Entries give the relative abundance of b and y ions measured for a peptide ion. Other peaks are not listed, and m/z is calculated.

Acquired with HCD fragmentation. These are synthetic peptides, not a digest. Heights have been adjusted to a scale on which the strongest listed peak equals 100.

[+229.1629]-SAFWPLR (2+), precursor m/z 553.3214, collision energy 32
175.119/100 (y1)
288.203/2 (y2)
317.202/13 (b1)
385.256/13 (y3)
388.239/15 (b2)
535.308/61 (b3)
571.335/8 (y4)
718.404/7 (y5)
721.387/78 (b4)
789.441/10 (y6)
818.440/7 (b5)
931.524/24 (b6)

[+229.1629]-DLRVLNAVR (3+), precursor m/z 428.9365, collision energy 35
175.119/20 (y1)
274.187/1 (y2)
307.695/8 (b3(2+))
345.197/46 (b1)
357.229/1 (b4(2+))
413.771/3 (b5(2+))
414.264/3 (y7(2+))
458.281/4 (b2)
459.267/13 (y4)
470.806/100 (y8(2+))
506.311/16 (b7(2+))
555.845/6 (b8(2+))
572.352/11 (y5)
671.420/8 (y6)

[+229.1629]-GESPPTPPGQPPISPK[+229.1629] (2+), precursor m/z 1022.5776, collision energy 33
287.192/3 (b1)
376.276/9 (y1)
416.234/22 (b2)
473.328/56 (y2)
503.266/36 (b3)
560.361/31 (y3)
600.319/3 (b4)
623.871/27 (y10(2+))
771.448/45 (y13(2+))
798.419/64 (b6)
867.550/100 (y6)
1049.547/4 (b9)
1177.605/43 (b10)
1246.736/41 (y10)
1484.795/5 (b13)
1541.889/5 (y13)

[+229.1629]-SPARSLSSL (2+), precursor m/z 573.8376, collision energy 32
132.102/15 (y1)
219.134/49 (y2)
306.166/16 (y3)
317.202/100 (b1)
321.200/44 (b4(2+))
364.716/21 (b5(2+))
421.258/10 (b6(2+))
464.774/25 (b7(2+))
485.292/14 (b3)
506.282/2 (y5)
508.290/70 (b8(2+))
641.393/3 (b4)
662.383/2 (y6)
733.420/2 (y7)
830.473/70 (y8)
841.509/2 (b6)
928.541/3 (b7)

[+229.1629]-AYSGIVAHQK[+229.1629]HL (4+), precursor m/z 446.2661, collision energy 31
132.102/5 (y1)
269.161/13 (y2)
297.850/4 (y5(3+))
301.207/16 (b1)
321.529/3 (y6(3+))
354.552/11 (y7(3+))
377.742/11 (y4(2+))
392.247/2 (y8(3+))
411.254/3 (y9(3+))
464.271/26 (b2)
481.790/56 (y6(2+))
505.301/5 (b10(3+))
531.325/90 (y7(2+))
551.303/17 (b3)
587.867/11 (y8(2+))
608.324/100 (b4)
616.377/12 (y9(2+))
626.419/12 (y3)
659.893/3 (y10(2+))
721.408/33 (b5)
754.477/11 (y4)
820.477/2 (b6)
891.514/3 (b7)

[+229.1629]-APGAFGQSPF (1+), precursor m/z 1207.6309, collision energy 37
166.086/1 (y1)
263.139/33 (y2)
301.207/100 (b1)
350.171/8 (y3)
398.260/7 (b2)
455.282/29 (b3)
526.319/51 (b4)
673.387/24 (b5)
730.409/24 (b6)
858.467/27 (b7)
907.431/6 (y9)
945.499/8 (b8)

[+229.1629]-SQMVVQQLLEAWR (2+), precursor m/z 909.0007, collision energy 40
175.119/62 (y1)
317.202/44 (b1)
361.198/13 (y2)
432.235/47 (y3)
445.261/71 (b2)
561.278/9 (y4)
576.301/83 (b3)
674.362/14 (y5)
675.370/100 (b4)
774.438/64 (b5)
787.446/10 (y6)
902.497/32 (b6)
915.505/9 (y7)
1030.555/27 (b7)
1043.563/18 (y8)
1142.632/23 (y9)
1143.639/18 (b8)
1241.700/14 (y10)
1256.723/3 (b9)
1372.741/14 (y11)
1385.766/3 (b10)
1456.803/2 (b11)
1500.799/7 (y12)

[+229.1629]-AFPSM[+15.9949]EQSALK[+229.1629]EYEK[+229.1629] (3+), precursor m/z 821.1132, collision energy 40
301.207/100 (b1)
376.276/42 (y1)
448.276/67 (b2)
505.318/17 (y2)
545.328/5 (b3)
577.845/9 (y5(2+))
632.361/12 (b4)
634.387/8 (y6(2+))
668.382/26 (y3)
669.905/10 (y7(2+))
713.421/10 (y8(2+))
777.451/10 (y9(2+))
797.424/25 (y4)
832.958/5 (b11(2+))
841.972/6 (y10(2+))
897.479/4 (b12(2+))
908.439/2 (b6)
1154.682/14 (y5)
1267.766/7 (y6)
1338.803/4 (y7)
1425.835/4 (y8)
1793.951/4 (b12)

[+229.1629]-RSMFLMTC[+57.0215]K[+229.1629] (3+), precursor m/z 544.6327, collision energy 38
193.639/8 (b1(2+))
237.155/12 (b2(2+))
268.657/12 (y2(2+))
302.676/12 (b3(2+))
319.181/7 (y3(2+))
376.210/55 (b4(2+))
376.276/93 (y1)
384.701/3 (y4(2+))
386.271/7 (b1)
432.752/63 (b5(2+))
473.303/12 (b2)
498.272/32 (b6(2+))
536.306/90 (y2)
548.796/8 (b7(2+))
604.344/10 (b3)
628.811/3 (b8(2+))
637.354/100 (y3)
751.412/27 (b4)
768.395/44 (y4)
864.496/26 (b5)
881.479/7 (y5)
995.537/7 (b6)

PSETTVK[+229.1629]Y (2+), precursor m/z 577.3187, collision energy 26
182.081/5 (y1)
185.092/26 (b2)
314.135/31 (b3)
415.182/23 (b4)
486.782/83 (b7(2+))
516.230/17 (b5)
539.339/100 (y2)
615.298/14 (b6)
638.407/60 (y3)
739.455/71 (y4)
840.503/79 (y5)
969.545/62 (y6)
1056.578/60 (y7)

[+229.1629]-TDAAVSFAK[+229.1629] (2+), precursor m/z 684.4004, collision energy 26
331.218/21 (b1)
376.276/47 (y1)
446.245/100 (b2)
447.313/20 (y2)
517.282/24 (b3)
588.319/30 (b4)
594.381/28 (y3)
681.413/60 (y4)
687.387/41 (b5)
774.419/21 (b6)
780.482/36 (y5)
851.519/20 (y6)
921.488/13 (b7)
922.556/73 (y7)
992.525/23 (b8)
1037.583/30 (y8)